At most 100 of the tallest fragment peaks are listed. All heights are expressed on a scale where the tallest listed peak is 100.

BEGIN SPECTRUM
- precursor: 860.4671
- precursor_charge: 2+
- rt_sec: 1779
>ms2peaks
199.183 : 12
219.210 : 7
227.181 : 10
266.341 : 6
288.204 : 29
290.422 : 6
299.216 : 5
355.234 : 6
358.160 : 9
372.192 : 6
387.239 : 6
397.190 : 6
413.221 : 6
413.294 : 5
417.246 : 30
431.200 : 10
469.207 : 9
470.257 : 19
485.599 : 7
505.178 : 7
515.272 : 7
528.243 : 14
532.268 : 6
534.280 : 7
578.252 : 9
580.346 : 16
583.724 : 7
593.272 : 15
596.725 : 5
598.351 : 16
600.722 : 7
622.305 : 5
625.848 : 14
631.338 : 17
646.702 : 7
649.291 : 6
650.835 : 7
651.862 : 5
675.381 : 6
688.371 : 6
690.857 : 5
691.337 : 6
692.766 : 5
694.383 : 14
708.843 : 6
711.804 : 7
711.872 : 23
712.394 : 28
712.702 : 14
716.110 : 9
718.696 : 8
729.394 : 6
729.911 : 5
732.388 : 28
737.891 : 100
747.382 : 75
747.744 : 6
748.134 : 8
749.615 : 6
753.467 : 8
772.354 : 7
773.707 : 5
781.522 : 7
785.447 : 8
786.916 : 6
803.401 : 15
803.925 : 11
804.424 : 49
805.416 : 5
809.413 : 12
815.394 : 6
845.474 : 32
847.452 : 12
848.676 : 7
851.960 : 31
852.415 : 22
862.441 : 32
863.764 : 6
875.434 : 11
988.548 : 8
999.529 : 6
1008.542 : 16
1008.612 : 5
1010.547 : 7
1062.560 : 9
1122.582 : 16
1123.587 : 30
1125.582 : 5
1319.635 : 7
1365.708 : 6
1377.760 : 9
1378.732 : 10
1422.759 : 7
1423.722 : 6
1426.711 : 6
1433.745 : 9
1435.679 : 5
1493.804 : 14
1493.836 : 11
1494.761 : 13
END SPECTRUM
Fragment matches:
  288.204 y2
  417.246 y3
  532.268 y4
  631.338 y5
  732.388 y6
  845.474 y7
  1008.542 y8
  1122.582 y9
  625.848 y10^2
  1365.708 y11
  711.872 y12^2
  747.382 y13^2
  803.925 y14^2
  355.234 b4
  470.257 b5
  598.351 b6
  712.394 b7
  988.548 b9
  580.346 b6-H2O
  694.383 b7-H2O
  199.183 a2
  851.960 precursor-NH3^2
  358.160 DEL internal
Top candidate: ILAGDKNYITVDELR
Match confidence: very high, 99%
Modifications: none
Cleavages seen: 13 of 14
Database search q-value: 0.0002
Precursor neutral mass: 1718.920 Da

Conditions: The analysed material came from Ovis aries. The digestion used trypsin. Spectra from timsTOF Pro.